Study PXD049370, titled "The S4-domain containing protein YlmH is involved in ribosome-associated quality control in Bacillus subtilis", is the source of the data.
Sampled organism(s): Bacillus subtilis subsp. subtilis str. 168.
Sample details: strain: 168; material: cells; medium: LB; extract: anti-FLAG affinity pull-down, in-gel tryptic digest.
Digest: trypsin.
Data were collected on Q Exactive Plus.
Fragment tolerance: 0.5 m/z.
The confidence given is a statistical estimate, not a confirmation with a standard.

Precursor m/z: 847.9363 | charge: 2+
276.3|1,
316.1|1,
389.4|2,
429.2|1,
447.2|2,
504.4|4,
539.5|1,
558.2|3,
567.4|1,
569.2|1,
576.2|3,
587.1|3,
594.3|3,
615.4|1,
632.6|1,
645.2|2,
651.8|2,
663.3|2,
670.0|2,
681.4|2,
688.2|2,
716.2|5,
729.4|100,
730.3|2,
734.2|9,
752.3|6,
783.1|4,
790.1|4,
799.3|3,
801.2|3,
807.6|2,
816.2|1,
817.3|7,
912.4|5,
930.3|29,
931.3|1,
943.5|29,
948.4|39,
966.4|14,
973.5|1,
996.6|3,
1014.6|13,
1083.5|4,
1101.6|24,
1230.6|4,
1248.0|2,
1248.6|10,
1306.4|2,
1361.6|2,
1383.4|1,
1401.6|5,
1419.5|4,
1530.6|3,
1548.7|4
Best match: TTMLFSATLPQDIEK
Est. probability: 99%
Modified residues: none; Formula: C75H123N17O25S; Calculated monoisotopic mass: 1693.8597 Da; Mass error: -1.0 ppm; Matched intensity: 74%; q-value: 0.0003; From protein: ATP-dependent RNA helicase DbpA (dbpA, P42305); Residues: 177-191; Organism: Bacillus subtilis; Order taken from the database: T1-L4, T8-L9, P10-Q11, I13-E14
Fragment matches:
- b3-H2O, 316.1
- y3, 389.4
- b4-H2O, 429.2
- b4, 447.2
- y4, 504.4
- b5-H2O, 576.2
- b5, 594.3
- b6-H2O, 663.3
- b6, 681.4
- y6, 729.4
- y6 M+1, 730.3
- b7-H2O, 734.2
- b7, 752.3
- y8, 943.5
- b9-H2O, 948.4
- b9, 966.4
- y9-H2O, 996.6
- y9, 1014.6
- y10-H2O, 1083.5
- y10, 1101.6
- y11-H2O, 1230.6
- y11, 1248.6
- b13-H2O, 1401.6
- b14, 1548.7